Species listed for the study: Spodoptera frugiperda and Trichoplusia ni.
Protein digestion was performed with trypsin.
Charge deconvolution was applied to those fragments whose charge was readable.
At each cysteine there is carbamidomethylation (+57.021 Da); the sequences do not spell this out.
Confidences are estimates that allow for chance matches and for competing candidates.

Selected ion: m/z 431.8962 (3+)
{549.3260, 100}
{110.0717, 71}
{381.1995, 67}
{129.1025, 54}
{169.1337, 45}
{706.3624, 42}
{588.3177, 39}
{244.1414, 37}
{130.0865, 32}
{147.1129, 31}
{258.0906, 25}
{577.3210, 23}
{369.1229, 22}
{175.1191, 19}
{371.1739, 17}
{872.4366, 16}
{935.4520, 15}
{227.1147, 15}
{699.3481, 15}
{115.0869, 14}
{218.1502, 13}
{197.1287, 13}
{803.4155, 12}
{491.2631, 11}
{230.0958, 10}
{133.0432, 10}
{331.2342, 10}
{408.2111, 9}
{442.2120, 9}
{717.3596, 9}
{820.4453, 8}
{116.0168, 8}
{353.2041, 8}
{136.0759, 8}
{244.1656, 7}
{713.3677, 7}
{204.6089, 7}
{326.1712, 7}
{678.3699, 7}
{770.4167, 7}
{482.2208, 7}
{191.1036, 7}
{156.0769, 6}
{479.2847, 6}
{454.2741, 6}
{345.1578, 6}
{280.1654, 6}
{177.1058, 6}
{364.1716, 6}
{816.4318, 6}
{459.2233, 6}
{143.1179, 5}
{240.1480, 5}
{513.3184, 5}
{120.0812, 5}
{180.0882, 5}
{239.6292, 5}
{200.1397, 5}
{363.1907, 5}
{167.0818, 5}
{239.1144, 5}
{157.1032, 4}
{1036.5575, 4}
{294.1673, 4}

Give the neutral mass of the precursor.
Neutral mass: 1292.667 Da; formula: (m/z − 1.00728) × 3.

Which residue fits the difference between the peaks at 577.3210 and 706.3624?
Difference 129.0414, in line with glutamate (E) (residue mass 129.0426).

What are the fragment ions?
147.1129  y_1 +K
218.1502  y_2 +A
331.2342  y_3 +L
491.2631  y_4 +C
588.3177  y_5 +P
717.3596  y_6 +E
816.4318  y_7 +V
244.1414  b_2 +SR
381.1995  b_3 +H
191.1036  b_3²⁺
239.6292  b_4²⁺ +P
577.3210  b_5 +V
706.3624  b_6 +E
803.4155  b_7 +P
129.1025  y_1-H2O
130.0865  y_1-NH3
200.1397  y_2-H2O
699.3481  y_6-H2O
227.1147  b_2-NH3
363.1907  b_3-H2O
364.1716  b_3-NH3
353.2041  a_3
549.3260  a_5
678.3699  a_6
169.1337  internal PV-CO
197.1287  internal PV
230.0958  internal PC-CO
258.0906  internal PC
294.1673  internal RH
326.1712  internal PVE
345.1578  internal CLA
371.1739  internal PCL
442.2120  internal PCLA
110.0717  imm H
133.0432  imm C(cam)

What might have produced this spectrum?
SRHPVEPCLAK (prob. 0.90); or SRHPVEPCIAK (prob. 0.05)
The I/L forms fit the peaks equally well.

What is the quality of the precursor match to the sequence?
m/z (calc) = 431.8959; error = +0.6 ppm.